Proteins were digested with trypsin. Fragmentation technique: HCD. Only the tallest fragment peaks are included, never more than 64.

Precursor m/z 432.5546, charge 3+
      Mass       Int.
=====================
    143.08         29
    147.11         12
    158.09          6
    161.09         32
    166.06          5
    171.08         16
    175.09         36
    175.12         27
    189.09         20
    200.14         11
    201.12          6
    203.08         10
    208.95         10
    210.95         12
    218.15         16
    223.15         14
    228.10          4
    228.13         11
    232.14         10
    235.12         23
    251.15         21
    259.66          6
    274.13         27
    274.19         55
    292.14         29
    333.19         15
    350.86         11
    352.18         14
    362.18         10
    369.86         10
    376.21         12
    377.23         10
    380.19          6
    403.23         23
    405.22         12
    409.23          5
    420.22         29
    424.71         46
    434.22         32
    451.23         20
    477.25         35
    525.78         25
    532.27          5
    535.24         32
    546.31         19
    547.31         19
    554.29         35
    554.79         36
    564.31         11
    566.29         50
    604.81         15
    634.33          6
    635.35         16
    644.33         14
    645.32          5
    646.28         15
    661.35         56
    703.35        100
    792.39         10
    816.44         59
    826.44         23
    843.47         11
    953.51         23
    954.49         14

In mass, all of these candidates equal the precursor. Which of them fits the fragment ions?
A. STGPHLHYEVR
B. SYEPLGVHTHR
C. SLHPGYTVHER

Which one? A, STGPHLHYEVR. Totals of matched b and y ions: 13 for A, 2 for B and 3 for C.

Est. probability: 99%
Fragment ions: 158.09 (y1-NH3), 161.09 (a2), 171.08 (b2-H2O), 175.12 (y1), 189.09 (b2), 223.15 (int. HL-CO), 228.10 (b3-H2O), 235.12 (int. PH), 251.15 (int. HL), 274.19 (y2), 292.14 (int. GPH), 350.86 (y8^3), 352.18 (y5^2), 369.86 (y9^3), 403.23 (y3), 405.22 (int. GPHL), 477.25 (y7^2), 525.78 (y8^2), 554.29 (y9^2), 554.79 (y9^2 M+1), 566.29 (y4), 604.81 (y10^2), 703.35 (y5), 816.44 (y6), 953.51 (y7)